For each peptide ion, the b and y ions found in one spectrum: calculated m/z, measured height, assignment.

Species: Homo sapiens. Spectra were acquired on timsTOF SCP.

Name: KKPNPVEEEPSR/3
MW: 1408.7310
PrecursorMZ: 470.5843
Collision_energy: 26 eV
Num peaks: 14
283.176 38 b5++
354.250 19 b3
359.204 44 y3
461.753 22 b8++
468.293 15 b4
471.730 25 y8++
488.246 20 y4
565.346 11 b5
617.289 30 y5
664.414 19 b6
746.332 100 y6
793.457 20 b7
845.400 22 y7
942.453 22 y8

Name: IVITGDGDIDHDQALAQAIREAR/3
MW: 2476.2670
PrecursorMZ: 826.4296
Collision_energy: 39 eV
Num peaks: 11
326.244 36 b3
599.340 100 b6
656.361 52 b7
739.895 99 y13++
771.388 71 b8
797.408 34 y14++
853.950 49 y15++
911.464 88 y16++
997.488 79 y18++
1076.522 29 y20++
1133.065 78 y21++

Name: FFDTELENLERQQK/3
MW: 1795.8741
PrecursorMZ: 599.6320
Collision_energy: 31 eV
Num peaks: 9
295.144 53 b2
559.331 91 y4
643.839 57 y10++
694.362 90 y11++
751.876 100 y12++
801.458 43 y6
825.410 42 y13++
825.892 27 b13++
915.501 70 y7

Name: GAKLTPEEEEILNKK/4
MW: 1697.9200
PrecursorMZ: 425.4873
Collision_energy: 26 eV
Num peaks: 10
275.208 100 y2
370.245 49 b4
389.251 47 y3
437.256 79 y7++
471.293 47 b5
502.335 96 y4
566.298 40 y9++
615.419 31 y5
744.461 69 y6
873.504 53 y7

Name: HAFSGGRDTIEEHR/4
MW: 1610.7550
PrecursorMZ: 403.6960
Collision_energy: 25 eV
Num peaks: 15
312.178 82 y2
356.172 28 b3
414.691 53 b8++
441.220 48 y3
443.204 57 b4
465.215 55 b9++
500.225 38 b5
570.263 100 y4
585.286 62 y10++
586.278 46 b11++
628.803 27 y11++
683.347 43 y5
702.337 88 y12++
784.395 14 y6
828.375 30 b8

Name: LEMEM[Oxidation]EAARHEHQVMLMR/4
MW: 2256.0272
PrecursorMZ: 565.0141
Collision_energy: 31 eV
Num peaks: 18
243.134 71 b2
419.243 97 y3
457.739 78 y7++
503.217 45 b4
522.260 89 y8++
539.239 83 b9++
550.284 59 y4
590.789 100 y9++
649.352 81 y5
704.358 99 y11++
739.877 95 y12++
740.819 47 b12++
777.411 28 y6
804.398 67 y13++
877.916 71 y14++
914.470 24 y7
942.437 65 y15++
976.445 72 b16++

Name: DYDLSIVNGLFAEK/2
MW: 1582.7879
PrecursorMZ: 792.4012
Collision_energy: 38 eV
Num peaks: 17
276.155 22 y2
279.098 54 b2
347.193 17 y3
394.124 100 b3
494.261 38 y4
507.209 30 b4
594.241 38 b5
607.345 20 y5
664.366 32 y6
707.325 57 b6
778.409 35 y7
877.478 37 y8
920.436 14 b8
990.562 26 y9
1077.594 32 y10
1190.678 21 y11
1305.705 15 y12